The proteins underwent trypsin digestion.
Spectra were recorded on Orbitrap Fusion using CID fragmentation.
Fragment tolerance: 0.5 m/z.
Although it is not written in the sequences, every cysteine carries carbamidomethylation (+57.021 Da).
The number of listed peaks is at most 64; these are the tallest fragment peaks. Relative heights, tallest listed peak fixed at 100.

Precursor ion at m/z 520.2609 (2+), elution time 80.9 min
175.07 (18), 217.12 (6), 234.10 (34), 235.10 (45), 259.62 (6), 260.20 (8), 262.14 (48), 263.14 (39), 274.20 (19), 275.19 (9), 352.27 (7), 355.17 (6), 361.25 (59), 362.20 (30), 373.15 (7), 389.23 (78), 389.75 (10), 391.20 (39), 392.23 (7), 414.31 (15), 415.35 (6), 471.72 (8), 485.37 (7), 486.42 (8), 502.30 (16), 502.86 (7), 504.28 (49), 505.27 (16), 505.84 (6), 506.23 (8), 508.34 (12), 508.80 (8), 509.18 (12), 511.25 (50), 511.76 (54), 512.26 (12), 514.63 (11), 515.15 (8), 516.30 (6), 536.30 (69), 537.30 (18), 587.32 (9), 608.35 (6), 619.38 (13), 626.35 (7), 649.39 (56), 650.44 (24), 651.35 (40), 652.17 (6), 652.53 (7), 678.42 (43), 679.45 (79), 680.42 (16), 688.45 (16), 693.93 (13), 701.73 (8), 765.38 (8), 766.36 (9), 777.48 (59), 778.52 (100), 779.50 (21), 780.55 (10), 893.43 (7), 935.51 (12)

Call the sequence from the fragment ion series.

The precursor sits at m/z 520.2609 with charge 2+, so the neutral mass is 1038.507 Da.

y ions, from the C-terminus, starting at water plus a proton (19.018):
y2 275.19: +256.17 = tentatively K/Q + K/Q
y3 389.23: +114.04 = N
y4 536.30: +147.07 = F
y5 649.39: +113.09 = L/I
y6 777.48: +128.09 = K/Q
From the last y ion to the whole peptide (MH+): 262.03 = perhaps D + F, or D + M(+15.99), or M + M, or V + Y (order unknown)

The b series is read from the N-terminus and starts from a proton (1.007):
b? 391.20: +390.19 = a gap, left open
b? 504.28: +113.08 = L/I
b? 651.35: +147.07 = F
b? 765.38: +114.03 = N
b? 893.43: +128.05 = K/Q
Last b ion to MH+ minus water: 128.07 = K/Q

Sequence with mass gaps: {262.03}(K/Q)LFN(K/Q)(K/Q). Any L could be I.

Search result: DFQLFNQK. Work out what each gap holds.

262.03 = DF (calculated 262.095)
Total: 1038.513 Da calculated, 1038.507 Da from the precursor.

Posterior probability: 99%
Fragment annotation: 275.19: y2 | 389.23: y3 | 536.30: y4 | 649.39: y5 | 777.48: y6 | 391.20: b3 | 504.28: b4 | 651.35: b5 | 765.38: b6 | 893.43: b7 | 373.15: b3-H2O | 235.10: a2 | 511.76: prec-H2O^2 | 392.23: b3 13C | 505.27: b4 13C | 537.30: y4 13C | 650.44: y5 13C | 652.17: b5 13C